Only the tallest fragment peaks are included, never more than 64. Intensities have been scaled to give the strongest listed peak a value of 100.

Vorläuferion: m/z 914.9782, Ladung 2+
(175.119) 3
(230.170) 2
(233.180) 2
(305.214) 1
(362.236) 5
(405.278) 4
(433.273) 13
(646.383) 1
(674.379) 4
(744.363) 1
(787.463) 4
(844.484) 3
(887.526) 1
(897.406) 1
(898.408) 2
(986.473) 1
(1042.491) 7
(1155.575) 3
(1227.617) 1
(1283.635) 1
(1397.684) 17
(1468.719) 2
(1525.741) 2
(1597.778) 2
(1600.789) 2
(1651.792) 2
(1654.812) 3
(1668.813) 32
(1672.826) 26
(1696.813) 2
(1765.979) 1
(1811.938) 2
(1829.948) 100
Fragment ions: 175.12: y1 +R, 744.36: y8, 1042.49: y12, 1155.58: y13 +I, 1283.64: y15 +GA, 362.24: b1 +[TMTpro]-G, 433.27: b2 +A, 674.38: b5 +P[Oxidation]GA, 787.46: b6 +I, 844.48: b7 +G, 897.41: y10-NH3, 405.28: a2, 646.38: a5, 305.21: cleaved tag
Best candidate: [TMTpro]-GAP[Oxidation]GAIGAP[Oxidation]GPAGASGER, 40%
Observed mass: 1827.942 Da

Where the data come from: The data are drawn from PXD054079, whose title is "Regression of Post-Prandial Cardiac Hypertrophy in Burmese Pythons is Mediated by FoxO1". This sample is of Python bivittatus origin. Conditions of this sample: material: heart ventricle tissue; mixed: pooled feeding timepoints (TMT multiplex). The digest was prepared with trypsin. The mass spectrometer used for acquisition was Q Exactive HF-X. Where isotope peaks gave a fragment's charge, it was converted to its singly charged m/z.